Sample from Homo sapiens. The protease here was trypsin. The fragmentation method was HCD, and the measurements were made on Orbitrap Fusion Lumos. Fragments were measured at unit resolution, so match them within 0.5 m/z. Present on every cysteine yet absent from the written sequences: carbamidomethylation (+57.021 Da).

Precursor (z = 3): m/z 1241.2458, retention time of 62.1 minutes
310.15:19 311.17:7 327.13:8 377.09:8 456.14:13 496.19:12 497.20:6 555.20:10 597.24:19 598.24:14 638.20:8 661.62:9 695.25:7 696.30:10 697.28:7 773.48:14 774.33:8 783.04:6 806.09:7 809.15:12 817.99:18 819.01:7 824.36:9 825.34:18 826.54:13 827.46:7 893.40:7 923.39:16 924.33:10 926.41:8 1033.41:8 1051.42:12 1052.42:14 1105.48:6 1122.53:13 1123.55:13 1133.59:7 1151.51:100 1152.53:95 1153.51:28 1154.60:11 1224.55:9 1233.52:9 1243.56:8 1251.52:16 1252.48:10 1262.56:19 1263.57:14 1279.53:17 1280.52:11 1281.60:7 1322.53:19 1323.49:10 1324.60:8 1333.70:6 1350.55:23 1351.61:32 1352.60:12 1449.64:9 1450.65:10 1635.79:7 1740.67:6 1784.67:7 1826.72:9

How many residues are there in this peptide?
33 residues.

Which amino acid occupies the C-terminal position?
It is lysine (K).

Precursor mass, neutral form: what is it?
Take the m/z, subtract 1.00728, multiply what remains by 3, and you get 3720.716 Da.

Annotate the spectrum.
ion	m/z
y2 +YK	310.15
y3 +W	496.19
y4 +T	597.24
y5 +V	696.30
y6 +E	825.34
y7 +T	926.41
y9 +PQ	1151.51
y10 +Q	1279.53
y11 +A	1350.55
b6	695.25
b7 +E	824.36
b8 +V	923.39
b9 +Q	1051.42
b10 +A	1122.53
b11 +E	1251.52
b12 +A	1322.53
b12^2+	661.62
y9-H2O	1133.59
y10-NH3	1262.56
y11-NH3	1333.70
b3-H2O	327.13
b9-H2O	1033.41
b10-NH3	1105.48
b11-H2O	1233.52
b16-H2O^2+	817.99
a13	1351.61
b8 isotope	924.33
b11 isotope	1252.48
y10-NH3 isotope	1263.57
y10 isotope	1280.52
b12 isotope	1323.49

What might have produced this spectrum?
EQSVHNEVQAEAGTTAMLSCEVAQPQTEVTWYK
Assignment confidence: secure

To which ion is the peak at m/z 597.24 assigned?
At m/z 597.24: y4, corresponding to the last 4 residues (TWYK), charge 1+.

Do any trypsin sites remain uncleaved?
Missed sites: 0.